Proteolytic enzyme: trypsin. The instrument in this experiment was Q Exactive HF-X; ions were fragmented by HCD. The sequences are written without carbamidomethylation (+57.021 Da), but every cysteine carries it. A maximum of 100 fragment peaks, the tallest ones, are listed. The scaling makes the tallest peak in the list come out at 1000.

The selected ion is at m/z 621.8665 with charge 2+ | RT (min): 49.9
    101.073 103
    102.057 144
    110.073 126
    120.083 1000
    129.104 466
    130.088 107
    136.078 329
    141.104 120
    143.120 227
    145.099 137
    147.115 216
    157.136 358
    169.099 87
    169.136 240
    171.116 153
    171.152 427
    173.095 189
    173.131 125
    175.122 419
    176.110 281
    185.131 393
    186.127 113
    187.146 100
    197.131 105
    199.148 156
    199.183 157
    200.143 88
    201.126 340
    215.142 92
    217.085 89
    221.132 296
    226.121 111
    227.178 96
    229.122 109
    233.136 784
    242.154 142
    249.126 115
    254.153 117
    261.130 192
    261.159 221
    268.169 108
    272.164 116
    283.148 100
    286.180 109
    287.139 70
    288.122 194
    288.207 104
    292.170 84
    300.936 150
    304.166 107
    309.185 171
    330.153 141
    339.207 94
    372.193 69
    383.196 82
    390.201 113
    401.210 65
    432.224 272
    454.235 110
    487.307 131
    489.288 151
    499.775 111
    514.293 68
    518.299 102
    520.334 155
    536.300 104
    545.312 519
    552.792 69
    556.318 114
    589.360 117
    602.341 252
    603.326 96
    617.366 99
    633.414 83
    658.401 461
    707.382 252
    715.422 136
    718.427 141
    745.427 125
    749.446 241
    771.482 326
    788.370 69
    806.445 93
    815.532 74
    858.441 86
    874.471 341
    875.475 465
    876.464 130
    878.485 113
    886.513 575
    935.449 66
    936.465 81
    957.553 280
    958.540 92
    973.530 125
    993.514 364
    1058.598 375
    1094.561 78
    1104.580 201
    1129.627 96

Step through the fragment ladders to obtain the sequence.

The precursor, m/z 621.8665 with charge state 2+, has neutral mass 1241.718 Da.

y ions: C-terminus first, starting mass water plus a proton (19.018):
y1 175.122: +156.104 = R
y2 304.166: +129.044 = E
y3 432.224: +128.058 = Q
y4 545.312: +113.088 = L/I
y5 658.401: +113.089 = L/I
y6 771.482: +113.081 = L/I
y7 886.513: +115.031 = D
y8 957.553: +71.040 = A
y9 1058.598: +101.045 = T
y10 1129.627: +71.029 = A
From the last y ion to the intact peptide (MH+): 113.10 = L/I

For the b series, read from the N-terminus and start from a proton (1.007):
b2 185.131: +184.124 = perhaps A + L/I (order unknown)
b3 286.180: +101.049 = T

Peptide: LATADLLIQER | calculated mass: 1241.698 Da. The ladders do not distinguish L from I.

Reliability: confident, 99%
Peak labels: immonium Q 101.073 | immonium E 102.057 | a2 157.136 | y1 175.122 | b2 185.131 | b3-H2O 268.169 | b3 286.180 | y2-NH3 287.139 | int TAD 288.122 | y2 304.166 | b4-H2O 339.207 | int TADL 401.210 | y3 432.224 | b5-H2O 454.235 | y4 545.312 | y10-H2O²⁺ 556.318 | y5 658.401 | y6 771.482 | y7 886.513 | y8 957.553 | y9 1058.598 | y10 1129.627
Likely interfering peptide: GLTVEQVTELR, charge 2, m/z 622.86; its peaks: b2 171.116 | b3 272.164 | y2 288.207 | y4 518.299 | y5 617.366 | y6 745.427 | y7 874.471